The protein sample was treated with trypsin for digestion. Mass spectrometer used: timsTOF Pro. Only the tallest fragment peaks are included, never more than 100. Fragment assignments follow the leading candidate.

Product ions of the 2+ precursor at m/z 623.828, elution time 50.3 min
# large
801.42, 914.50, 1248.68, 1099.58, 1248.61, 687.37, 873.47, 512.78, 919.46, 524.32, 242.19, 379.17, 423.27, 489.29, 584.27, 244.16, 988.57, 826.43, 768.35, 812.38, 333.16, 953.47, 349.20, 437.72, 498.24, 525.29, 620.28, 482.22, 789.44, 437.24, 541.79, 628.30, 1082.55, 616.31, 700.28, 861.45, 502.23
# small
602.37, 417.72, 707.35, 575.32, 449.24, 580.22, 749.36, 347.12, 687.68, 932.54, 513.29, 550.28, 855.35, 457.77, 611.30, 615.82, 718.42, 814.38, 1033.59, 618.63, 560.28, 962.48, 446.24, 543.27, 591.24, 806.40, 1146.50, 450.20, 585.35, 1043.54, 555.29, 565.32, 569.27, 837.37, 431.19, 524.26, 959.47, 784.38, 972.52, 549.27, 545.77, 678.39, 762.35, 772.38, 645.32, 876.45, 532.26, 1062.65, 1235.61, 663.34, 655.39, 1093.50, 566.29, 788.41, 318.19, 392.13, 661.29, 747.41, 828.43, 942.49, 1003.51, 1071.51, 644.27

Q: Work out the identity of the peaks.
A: 423.27 = y3; 524.32 = y4; 687.37 = y5; 801.42 = y6; 914.50 = y7; 1099.58 = y9; 333.16 = b3; 446.24 = b4; 560.28 = b5; 242.19 = y2-18; 784.38 = y6-17; 449.24 = y7-17^2; 512.78 = y8-18^2; 1082.55 = y9-17; 541.79 = y9-17^2

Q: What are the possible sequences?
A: FGQLNYTYLK
Probability: 99%

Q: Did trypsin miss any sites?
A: No missed cleavages.

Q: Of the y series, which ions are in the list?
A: y3, y4, y5, y6, y7 and y9.

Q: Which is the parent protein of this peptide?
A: Uncharacterized protein (EDS130_LOCUS31512, A0A815EX37, Adineta ricciae), residues 711 to 720 (not unique: other genes encoding it, 7).